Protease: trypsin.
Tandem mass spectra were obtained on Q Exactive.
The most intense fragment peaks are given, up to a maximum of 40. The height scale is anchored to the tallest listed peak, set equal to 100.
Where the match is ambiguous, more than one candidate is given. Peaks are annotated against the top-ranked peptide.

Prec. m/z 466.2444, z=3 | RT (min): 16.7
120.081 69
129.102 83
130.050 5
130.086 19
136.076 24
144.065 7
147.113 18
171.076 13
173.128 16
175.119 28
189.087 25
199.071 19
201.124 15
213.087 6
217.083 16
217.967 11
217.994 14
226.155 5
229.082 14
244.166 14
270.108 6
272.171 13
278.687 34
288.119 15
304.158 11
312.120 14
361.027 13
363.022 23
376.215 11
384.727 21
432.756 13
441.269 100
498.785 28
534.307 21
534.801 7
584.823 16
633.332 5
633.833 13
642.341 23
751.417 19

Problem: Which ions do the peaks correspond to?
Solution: 175.12 y1 +R, 272.17 y2 +P, 278.69 y4^2 +RK, 384.73 y6^2 +PD, 441.27 y7^2 +L, 498.79 y8^2 +D, 534.31 y9^2 +A, 584.82 y10^2 +T, 642.34 y11^2 +D, 229.08 b2 +[Acetyl]-AD, 751.42 y6-17, 376.22 y6-17^2, 432.76 y7-17^2, 633.33 y11-18^2, 312.12 b3-18, 189.09 internal DT-28, 199.07 internal DT-18, 213.09 internal PD, 217.08 internal DT, 226.16 internal KP, 270.11 internal DTA-18, 288.12 internal DTA

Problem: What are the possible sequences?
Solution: [Acetyl]-ADTADLPDRKPR (99%)

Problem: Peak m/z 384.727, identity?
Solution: The annotation at m/z 384.727 is y6^2, which stands for the last 6 residues (PDRKPR), charge 2+.

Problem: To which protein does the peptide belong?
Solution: Eukaryotic translation initiation factor-like protein 2 subunit beta (AA0117_g7225, A0A177DTM7, Alternaria alternata), residues 2 to 13.

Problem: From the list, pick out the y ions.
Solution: y1, y2, y4, y6, y7, y8, y9, y10 and y11.

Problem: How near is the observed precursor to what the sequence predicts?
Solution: The calculated value is m/z 466.2442, and the resulting error is +0.5 ppm.